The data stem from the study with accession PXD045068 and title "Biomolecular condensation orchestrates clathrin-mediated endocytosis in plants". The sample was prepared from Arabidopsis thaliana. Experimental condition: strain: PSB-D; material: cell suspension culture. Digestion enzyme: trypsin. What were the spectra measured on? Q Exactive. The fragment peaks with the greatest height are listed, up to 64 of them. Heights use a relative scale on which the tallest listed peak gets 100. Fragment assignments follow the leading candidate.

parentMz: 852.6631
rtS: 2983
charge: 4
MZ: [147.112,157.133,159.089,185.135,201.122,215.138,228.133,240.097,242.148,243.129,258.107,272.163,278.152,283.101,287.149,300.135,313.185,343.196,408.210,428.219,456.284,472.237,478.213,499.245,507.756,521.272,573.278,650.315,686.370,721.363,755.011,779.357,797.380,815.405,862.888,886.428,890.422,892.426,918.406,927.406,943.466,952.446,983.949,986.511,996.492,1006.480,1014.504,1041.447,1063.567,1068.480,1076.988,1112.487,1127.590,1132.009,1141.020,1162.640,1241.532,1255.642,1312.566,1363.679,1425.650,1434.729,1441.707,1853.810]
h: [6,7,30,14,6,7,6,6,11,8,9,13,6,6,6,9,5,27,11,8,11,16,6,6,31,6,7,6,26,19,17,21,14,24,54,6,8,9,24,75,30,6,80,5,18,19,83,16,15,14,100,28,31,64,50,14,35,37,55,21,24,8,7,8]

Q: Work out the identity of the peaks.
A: 147.112 y1+ +K; 278.152 y2+ +M; 521.272 y4+ +DK; 650.315 y5+ +E; 797.380 y6+ +F; 1041.447 y8+ +DE; 1112.487 y9+ +A; 1241.532 y10+ +E; 1312.566 y11+ +A; 1425.650 y12+ +L; 862.888 y15++ +GNQ; 1853.810 y16+ +E; 927.406 y16++; 983.949 y17++ +L; 1076.988 y18++ +W; 1141.020 y19++ +Q; 573.278 b5+; 287.149 b5++; 686.370 b6+ +I; 815.405 b7+ +E; 408.210 b7++; 943.466 b8+ +Q; 472.237 b8++; 1014.504 b9+ +A; 507.756 b9++; 1127.590 b10+ +I; 1255.642 b11+ +Q; 721.363 b12++ +W; 918.406 y16-H2O++; 1068.480 y18-NH3++; 1132.009 y19-H2O++; 996.492 b9-H2O+; 499.245 b9-NH3++; 986.511 a9+; 201.122 int(SI); 240.097 int(EQ-H2O); 242.148 int(IQ); 258.107 int(EQ); 313.185 int(QAI); 159.089 Imm-W

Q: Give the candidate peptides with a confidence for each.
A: KIEDSIEQAIQWLEGNQLAEADEFEDKMK
Confidence: 99%

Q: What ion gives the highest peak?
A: The ion y18++ gives the peak at m/z 1076.988; it corresponds to the last 18 residues (WLEGNQLAEADEFEDKMK), charge 2+.